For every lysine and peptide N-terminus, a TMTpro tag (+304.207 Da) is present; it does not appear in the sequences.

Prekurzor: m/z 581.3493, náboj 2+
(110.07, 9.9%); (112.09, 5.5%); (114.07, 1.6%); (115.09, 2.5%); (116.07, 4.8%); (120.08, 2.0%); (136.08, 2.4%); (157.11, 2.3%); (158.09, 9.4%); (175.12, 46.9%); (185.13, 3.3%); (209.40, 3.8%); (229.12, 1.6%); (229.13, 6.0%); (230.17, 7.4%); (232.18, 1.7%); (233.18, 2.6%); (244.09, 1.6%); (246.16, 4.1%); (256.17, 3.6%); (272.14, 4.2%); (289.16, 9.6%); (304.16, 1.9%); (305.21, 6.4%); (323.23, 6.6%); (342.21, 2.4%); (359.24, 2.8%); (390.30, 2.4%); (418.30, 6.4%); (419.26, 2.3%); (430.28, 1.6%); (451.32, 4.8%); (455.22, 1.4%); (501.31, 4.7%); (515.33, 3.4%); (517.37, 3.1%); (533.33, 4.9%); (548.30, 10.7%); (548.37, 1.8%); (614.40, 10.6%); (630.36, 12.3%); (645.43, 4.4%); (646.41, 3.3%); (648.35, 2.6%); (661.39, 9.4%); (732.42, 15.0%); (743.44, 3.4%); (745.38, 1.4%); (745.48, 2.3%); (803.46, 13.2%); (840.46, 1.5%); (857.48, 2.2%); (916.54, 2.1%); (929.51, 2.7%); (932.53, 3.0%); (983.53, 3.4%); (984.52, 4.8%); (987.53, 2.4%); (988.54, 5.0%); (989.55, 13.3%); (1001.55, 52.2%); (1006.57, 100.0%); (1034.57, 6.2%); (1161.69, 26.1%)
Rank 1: NELAALAR 99%
PTMs: only the fixed ones
Molecular formula: C44[13C]7H89N13[15N]2O15
Theoretical neutral mass: 1160.6838 Da
Mass error: +0.2 ppm
Explained intensity: 37%
Species: Homo sapiens
Fragment ions: imm(R-NH3) 112.09, y1-H2O 157.11, y1-NH3 158.09, y1 175.12, y2-NH3 229.13, y2 246.16, internal LAA 256.17, whole tag 305.21, y3-NH3 342.21, y3 359.24, b1 419.26, y4 430.28, y5 501.31, b2 548.30, y6 614.40, b3 661.39, b4 732.42, y7 743.44, b5 803.46, b6 916.54, parent 1161.69

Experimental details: The sample analysed here came from Homo sapiens. Proteins were subjected to digestion with trypsin. Recorded on Q Exactive HF-X. Where isotope peaks gave a fragment's charge, it was converted to its singly charged m/z.